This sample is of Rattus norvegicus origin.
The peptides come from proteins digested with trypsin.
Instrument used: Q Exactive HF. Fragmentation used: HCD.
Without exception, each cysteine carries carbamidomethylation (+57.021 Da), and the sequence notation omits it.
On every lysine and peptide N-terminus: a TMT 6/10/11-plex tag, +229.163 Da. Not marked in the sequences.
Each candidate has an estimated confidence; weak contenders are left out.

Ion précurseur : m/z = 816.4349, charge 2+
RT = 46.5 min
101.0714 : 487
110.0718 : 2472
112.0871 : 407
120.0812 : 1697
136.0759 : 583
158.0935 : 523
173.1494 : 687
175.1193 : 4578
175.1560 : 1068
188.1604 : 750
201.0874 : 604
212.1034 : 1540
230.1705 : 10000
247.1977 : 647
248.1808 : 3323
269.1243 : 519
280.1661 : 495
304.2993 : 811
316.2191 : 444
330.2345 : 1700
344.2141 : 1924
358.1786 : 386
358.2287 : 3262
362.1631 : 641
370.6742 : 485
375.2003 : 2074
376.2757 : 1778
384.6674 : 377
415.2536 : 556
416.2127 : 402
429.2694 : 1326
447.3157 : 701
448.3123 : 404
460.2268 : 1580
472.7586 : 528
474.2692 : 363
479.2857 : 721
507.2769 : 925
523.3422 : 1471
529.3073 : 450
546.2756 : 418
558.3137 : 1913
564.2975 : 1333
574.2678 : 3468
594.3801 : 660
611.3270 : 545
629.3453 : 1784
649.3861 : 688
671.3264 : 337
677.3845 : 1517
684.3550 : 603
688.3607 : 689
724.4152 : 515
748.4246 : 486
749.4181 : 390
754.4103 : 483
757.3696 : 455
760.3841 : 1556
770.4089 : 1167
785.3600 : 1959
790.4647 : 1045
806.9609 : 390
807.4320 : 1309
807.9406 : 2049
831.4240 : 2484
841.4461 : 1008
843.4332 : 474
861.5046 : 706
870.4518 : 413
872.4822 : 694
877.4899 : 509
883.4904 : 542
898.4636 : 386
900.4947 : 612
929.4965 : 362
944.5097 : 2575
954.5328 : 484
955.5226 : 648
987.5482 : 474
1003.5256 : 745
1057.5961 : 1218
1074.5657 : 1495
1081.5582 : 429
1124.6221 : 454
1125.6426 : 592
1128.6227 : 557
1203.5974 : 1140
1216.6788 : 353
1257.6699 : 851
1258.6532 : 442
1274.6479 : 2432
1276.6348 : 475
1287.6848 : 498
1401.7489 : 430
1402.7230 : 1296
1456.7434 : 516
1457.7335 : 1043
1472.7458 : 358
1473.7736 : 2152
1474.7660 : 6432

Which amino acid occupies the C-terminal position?
Arginine, i.e. R.

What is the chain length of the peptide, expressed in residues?
13 amino acid residues.

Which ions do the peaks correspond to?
{"y(1) +R": 175.12, "y(3) +AE": 375.20, "y(6) +LAE": 688.36, "y(8) +AL": 872.48, "y(9) +M": 1003.53, "y(10) +A": 1074.57, "y(11) +E": 1203.60, "y(12) +A": 1274.65, "b(1) +Q": 358.23, "b(2) +A": 429.27, "b(3) +E": 558.31, "b(4) +A": 629.35, "b(5) +M": 760.38, "b(6) +A": 831.42, "b(7) +L": 944.51, "b(8) +L": 1057.60, "b(9) +A": 1128.62, "b(10) +E": 1257.67, "b(12) +AE": 1457.73, "y(1)-NH3": 158.09, "y(3)-NH3": 358.18, "y(6)-NH3": 671.33, "b(4)-H2O": 611.33, "a(1)": 330.23, "prec-H2O^2+": 807.43, "immonium Q": 101.07, "immonium R-NH3": 112.09, "whole tag": 230.17, "prec-H2O^2+ 13C": 807.94}

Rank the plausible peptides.
QAEAMALLAEAER
Confidence: confident, 99%
Close rivals: none

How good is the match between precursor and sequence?
We calculate m/z 816.4348, so the error is +0.1 ppm.

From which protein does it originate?
Alpha-soluble NSF attachment protein (Napa, P54921), residues 7 to 19.

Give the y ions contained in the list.
y1, y3, y6, y8, y9, y10, y11 and y12.

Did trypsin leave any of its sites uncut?
None were missed.